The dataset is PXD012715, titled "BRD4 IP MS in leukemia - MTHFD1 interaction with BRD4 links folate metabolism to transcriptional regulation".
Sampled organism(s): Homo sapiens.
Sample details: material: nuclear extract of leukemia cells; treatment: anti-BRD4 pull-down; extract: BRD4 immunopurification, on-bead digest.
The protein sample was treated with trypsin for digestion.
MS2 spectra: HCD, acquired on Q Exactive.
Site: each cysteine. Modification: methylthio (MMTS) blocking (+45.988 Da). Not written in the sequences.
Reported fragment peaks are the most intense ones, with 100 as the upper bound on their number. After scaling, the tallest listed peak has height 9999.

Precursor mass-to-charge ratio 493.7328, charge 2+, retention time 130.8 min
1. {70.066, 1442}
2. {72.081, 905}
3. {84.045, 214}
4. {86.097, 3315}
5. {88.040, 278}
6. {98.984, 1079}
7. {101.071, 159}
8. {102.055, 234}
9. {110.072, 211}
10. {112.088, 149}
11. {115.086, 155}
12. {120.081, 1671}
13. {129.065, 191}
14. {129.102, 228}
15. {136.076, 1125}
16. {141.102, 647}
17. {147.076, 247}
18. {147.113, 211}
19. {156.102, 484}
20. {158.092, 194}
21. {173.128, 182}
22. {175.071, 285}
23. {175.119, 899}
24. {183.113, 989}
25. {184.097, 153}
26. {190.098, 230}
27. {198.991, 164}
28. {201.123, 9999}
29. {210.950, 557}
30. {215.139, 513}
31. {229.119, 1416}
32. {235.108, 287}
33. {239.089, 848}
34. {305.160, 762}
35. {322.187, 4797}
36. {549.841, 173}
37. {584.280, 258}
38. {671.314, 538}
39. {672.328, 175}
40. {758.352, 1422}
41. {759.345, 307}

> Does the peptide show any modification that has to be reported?
No modification to report.

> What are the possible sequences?
DLSSFDFR
ID confidence: 99%

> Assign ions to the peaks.
86.097 -> L/I immonium, 88.040 -> a1, 112.088 -> R-NH3 immonium, 120.081 -> F immonium, 147.076 -> int SS-CO, 158.092 -> y1-NH3, 175.071 -> int SS, 175.119 -> y1, 201.123 -> a2, 229.119 -> b2, 235.108 -> int SF, 305.160 -> y2-NH3, 322.187 -> y2, 584.280 -> y4, 671.314 -> y5, 758.352 -> y6

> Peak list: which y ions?
y1, y2, y4, y5 and y6.

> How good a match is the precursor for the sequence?
Using the theoretical m/z of 493.7325, one obtains an error of +0.5 ppm.

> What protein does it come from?
Methyl-CpG-binding domain protein 2 (MBD2, Q9UBB5), residues 202 to 209.